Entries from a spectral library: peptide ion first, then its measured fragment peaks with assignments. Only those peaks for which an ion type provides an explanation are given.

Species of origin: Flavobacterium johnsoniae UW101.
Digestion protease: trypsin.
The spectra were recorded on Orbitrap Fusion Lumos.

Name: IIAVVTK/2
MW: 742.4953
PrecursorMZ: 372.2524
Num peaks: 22
84.080 6 imm K-NH3
86.095 100 imm L/I
129.101 15 y_1-H2O+
130.085 5 y_1-NH3+
143.117 8 internal-AV-CO
147.111 19 y_1+
171.111 16 internal-AV
173.127 4 internal-VT-CO
185.127 9 internal-IA
199.142 2 internal-VV
199.179 46 a_2+
201.122 8 internal-VT
227.174 6 b_2+
230.148 8 y_2-H2O+
248.159 42 y_2+
270.179 11 internal-AVV
284.195 10 internal-IAV
329.216 3 y_3-H2O+
347.226 19 y_3+
446.293 5 y_4+
517.331 26 y_5+
630.413 10 y_6+
How sure: secure, 99%

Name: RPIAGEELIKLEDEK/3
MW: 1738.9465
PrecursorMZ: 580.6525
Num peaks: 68
147.112 18 y_1+
187.070 2 internal-GE
215.138 4 internal-EL-CO
227.065 2 internal-ED-H2O
242.185 8 internal-IK
243.133 5 internal-EL
245.076 2 internal-ED
254.160 2 b_2+
258.143 56 y_2-H2O+
276.154 44 y_2+
312.675 2 b_6++
316.113 2 internal-GEE
353.217 2 internal-KLE-H2O
355.269 2 internal-LIK
358.159 6 internal-LED
367.243 5 b_3+
371.227 4 internal-KLE
372.691 3 y_6-NH3++
374.118 2 internal-EDE
377.196 6 b_7++
381.204 7 y_6++
391.181 10 y_3+
433.738 3 b_8++
437.745 2 y_7++
438.280 6 b_4+
468.243 3 internal-PIAGE
486.253 18 internal-KLED
487.202 3 internal-LEDE
494.287 2 y_8++
495.301 9 b_5+
502.212 6 y_4-H2O+
520.222 12 y_4+
558.807 2 y_9++
574.651 3 precursor-H2O+++
574.982 4 precursor-NH3+++
596.348 8 a_6+
597.285 4 internal-PIAGEE
601.863 10 b_11-H2O++
607.319 2 b_6-NH3+
610.869 8 b_11++
615.295 8 y_5-H2O+
624.343 34 b_6+
633.306 39 y_5+
675.389 6 b_12++
723.896 2 b_13-H2O++
724.393 3 b_13-NH3++
725.390 20 a_7+
732.903 27 b_13++
735.375 4 b_7-H2O+
736.362 4 b_7-NH3+
743.390 5 y_6-H2O+
753.385 100 b_7+
761.400 50 y_6+
792.426 2 y_14++
797.424 1 b_14++
838.473 20 a_8+
848.460 4 b_8-H2O+
849.448 4 b_8-NH3+
856.472 2 y_7-H2O+
866.468 73 b_8+
874.483 20 y_7+
951.556 38 a_9+
961.542 3 b_9-H2O+
962.536 3 b_9-H2O+ isotope
979.551 70 b_9+
987.567 5 y_8+
1107.645 10 b_10+
1116.606 2 y_9+
How sure: secure, 99%